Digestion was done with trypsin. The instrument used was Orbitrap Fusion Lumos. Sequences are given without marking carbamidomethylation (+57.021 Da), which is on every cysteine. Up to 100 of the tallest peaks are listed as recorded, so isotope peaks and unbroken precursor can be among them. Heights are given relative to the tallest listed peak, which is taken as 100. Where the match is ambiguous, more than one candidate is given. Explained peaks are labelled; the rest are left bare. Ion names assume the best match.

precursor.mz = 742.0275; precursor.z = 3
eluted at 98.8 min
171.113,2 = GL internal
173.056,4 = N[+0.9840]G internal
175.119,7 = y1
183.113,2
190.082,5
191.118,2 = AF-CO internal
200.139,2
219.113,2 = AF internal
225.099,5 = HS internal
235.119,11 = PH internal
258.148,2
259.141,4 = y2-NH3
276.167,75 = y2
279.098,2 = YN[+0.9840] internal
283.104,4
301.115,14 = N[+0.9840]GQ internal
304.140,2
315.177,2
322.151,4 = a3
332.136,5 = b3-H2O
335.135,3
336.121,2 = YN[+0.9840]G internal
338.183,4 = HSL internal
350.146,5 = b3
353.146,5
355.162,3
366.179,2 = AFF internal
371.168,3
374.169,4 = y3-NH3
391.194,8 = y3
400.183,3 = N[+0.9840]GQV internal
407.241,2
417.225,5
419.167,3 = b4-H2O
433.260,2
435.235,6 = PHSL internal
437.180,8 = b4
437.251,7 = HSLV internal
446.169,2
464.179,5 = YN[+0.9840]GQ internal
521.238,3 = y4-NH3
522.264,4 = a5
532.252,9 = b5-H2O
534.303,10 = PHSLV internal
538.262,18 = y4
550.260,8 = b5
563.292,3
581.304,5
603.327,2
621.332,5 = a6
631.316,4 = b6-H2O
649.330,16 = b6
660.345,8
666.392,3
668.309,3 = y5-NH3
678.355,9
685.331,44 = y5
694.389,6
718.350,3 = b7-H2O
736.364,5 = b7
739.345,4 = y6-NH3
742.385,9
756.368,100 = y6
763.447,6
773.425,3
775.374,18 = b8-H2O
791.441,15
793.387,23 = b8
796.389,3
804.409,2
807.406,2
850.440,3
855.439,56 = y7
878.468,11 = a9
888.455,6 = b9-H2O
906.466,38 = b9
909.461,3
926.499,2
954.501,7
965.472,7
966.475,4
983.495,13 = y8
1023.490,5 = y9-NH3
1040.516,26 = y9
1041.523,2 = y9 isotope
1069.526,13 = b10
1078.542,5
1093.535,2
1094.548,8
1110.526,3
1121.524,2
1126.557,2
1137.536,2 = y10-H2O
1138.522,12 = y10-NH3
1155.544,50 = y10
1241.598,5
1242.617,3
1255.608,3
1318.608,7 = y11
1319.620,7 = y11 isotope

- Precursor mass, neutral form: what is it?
  That works out to 2223.061 Da: (m/z − 1.00728) × 3.

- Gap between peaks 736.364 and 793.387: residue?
  The step is 57.023; glycine (G) has residue mass 57.021 and matches it.

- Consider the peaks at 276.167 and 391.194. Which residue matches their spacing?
  The match is aspartate (D): gap 115.027, residue mass 115.027.

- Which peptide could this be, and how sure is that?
  DPHSLVSGLYN[+0.9840]GQVAFFDTR [firm]

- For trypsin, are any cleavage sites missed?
  It has none.

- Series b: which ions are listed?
  b3, b4, b5, b6, b7, b8, b9 and b10.

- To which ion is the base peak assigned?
  The ion y6 gives the peak at m/z 756.368; it corresponds to the last 6 residues (AFFDTR), charge 1+.

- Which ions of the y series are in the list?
  y1, y2, y3, y4, y5, y6, y7, y8, y9, y10 and y11.